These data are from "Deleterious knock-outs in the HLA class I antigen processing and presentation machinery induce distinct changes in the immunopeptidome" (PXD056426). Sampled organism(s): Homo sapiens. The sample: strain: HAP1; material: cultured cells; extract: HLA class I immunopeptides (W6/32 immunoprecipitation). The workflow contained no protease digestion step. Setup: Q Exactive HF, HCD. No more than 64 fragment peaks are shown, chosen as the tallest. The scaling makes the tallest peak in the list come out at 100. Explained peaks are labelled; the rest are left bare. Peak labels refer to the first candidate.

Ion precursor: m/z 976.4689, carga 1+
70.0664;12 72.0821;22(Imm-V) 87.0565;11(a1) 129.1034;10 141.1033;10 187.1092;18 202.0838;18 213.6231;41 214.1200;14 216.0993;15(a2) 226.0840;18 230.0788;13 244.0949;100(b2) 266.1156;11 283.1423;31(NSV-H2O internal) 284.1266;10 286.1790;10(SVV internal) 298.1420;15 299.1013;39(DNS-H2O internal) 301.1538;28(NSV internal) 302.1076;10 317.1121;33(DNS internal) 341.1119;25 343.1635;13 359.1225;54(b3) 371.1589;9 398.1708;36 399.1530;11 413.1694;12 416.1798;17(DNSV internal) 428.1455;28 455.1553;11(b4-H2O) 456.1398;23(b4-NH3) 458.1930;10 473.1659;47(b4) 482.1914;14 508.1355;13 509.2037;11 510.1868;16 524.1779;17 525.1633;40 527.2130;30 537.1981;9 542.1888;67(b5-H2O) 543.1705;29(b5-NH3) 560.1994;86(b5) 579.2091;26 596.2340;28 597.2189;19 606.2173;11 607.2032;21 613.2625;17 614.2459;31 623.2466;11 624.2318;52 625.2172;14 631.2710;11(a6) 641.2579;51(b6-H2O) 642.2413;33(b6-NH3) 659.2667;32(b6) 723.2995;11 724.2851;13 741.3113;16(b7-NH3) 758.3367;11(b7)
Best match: NEDNSVVSL
Confidence in the match: secure, 99%
Elemental formula: C39H65N11O18; Monoisotopic mass: 975.4509 Da; Mass error: +11.0 ppm; Share of listed intensity explained: 51%; Source protein: Transitional endoplasmic reticulum ATPase (VCP, P55072); Position in protein: 33-41; Measured neutral mass: 975.462 Da